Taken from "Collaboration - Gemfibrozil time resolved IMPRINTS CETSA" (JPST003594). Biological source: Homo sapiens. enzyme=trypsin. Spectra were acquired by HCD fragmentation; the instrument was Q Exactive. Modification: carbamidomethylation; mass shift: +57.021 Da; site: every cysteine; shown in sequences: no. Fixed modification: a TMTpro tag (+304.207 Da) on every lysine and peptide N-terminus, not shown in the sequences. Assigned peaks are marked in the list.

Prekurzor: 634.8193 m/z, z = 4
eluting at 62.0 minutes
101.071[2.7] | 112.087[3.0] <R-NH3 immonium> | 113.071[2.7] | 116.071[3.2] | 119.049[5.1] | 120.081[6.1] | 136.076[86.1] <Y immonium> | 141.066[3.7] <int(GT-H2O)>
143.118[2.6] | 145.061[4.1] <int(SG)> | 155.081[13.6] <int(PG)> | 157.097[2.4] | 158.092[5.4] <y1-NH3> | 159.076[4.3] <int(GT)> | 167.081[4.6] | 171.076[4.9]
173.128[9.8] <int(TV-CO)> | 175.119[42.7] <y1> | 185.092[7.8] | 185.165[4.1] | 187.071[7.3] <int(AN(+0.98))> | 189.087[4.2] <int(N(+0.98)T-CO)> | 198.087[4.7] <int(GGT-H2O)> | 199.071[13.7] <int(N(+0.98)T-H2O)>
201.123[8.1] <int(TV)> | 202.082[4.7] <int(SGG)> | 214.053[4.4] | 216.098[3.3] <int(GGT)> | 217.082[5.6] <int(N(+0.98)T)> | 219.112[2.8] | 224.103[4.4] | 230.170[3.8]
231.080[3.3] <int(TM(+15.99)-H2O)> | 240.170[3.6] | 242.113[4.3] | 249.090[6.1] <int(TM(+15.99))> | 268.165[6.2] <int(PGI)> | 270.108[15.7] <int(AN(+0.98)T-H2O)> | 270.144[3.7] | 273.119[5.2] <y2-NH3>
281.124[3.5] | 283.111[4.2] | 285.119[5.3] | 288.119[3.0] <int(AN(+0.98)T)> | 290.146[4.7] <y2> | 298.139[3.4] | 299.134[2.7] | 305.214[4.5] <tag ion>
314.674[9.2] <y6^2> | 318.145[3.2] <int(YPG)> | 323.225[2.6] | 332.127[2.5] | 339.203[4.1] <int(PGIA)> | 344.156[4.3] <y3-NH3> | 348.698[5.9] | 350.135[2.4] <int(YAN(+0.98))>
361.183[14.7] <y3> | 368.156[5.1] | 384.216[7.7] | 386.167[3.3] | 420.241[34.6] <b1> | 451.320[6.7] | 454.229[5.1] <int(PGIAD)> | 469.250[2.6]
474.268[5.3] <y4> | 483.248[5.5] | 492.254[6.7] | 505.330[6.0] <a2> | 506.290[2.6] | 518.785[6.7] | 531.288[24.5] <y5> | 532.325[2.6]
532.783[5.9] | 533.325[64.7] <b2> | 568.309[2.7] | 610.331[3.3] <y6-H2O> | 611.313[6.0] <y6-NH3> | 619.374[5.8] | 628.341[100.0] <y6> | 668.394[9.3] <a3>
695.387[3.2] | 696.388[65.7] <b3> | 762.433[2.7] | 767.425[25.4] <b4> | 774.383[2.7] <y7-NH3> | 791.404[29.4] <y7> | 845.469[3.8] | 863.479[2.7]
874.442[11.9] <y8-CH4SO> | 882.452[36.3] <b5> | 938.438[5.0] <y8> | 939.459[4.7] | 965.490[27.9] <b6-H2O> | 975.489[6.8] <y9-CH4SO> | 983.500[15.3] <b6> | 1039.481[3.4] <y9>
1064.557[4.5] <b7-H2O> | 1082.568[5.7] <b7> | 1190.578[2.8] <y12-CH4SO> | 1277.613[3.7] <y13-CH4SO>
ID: DLYAN(+0.98)TVLSGGTTM(+15.99)YPGIADR
Certainty: 99%
Other possibilities: none
PTMs: deamidation on N5 and oxidation on M14; Formula: C104[13C]7H175N25[15N]2O38S; Precursor error: -0.3 ppm; Intensity explained: 82%; Bonds covered: 16 of 20; Observed mass: 2535.248 Da